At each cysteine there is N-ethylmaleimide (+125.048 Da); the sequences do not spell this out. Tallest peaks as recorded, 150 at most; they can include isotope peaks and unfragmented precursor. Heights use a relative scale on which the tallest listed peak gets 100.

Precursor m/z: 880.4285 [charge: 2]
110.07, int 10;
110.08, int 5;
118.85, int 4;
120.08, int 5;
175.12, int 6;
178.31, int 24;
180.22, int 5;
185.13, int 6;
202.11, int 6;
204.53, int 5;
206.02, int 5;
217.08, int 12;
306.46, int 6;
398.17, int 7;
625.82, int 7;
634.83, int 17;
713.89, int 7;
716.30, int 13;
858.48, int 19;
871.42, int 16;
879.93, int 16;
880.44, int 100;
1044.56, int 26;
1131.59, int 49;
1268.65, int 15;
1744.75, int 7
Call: SEFQHSWGQNSIIAR [0.90]
Modified residues: none
Molecular formula: C77H114N24O24
Monoisotopic mass: 1758.8438 Da
Matched intensity: 49%
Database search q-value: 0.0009
Specificity: one end was not made by the enzyme
Identified fragments: [(110.07, "immonium H"), (120.08, "immonium F"), (175.12, "y1"), (217.08, "b2"), (625.82, "y11-H2O^2+"), (634.83, "y11^2+"), (716.30, "b6"), (858.48, "y8"), (871.42, "parent-H2O^2+"), (1044.56, "y9"), (1131.59, "y10"), (1268.65, "y11")]

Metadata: Species in the dataset: Yarrowia lipolytica and Rhodotorula toruloides. Recorded for this sample: strain: IFO0880; material: cells; method: label-free data-dependent acquisition, Orbitrap Fusion Lumos. Digestion was done with trypsin. Fragmentation | HCD.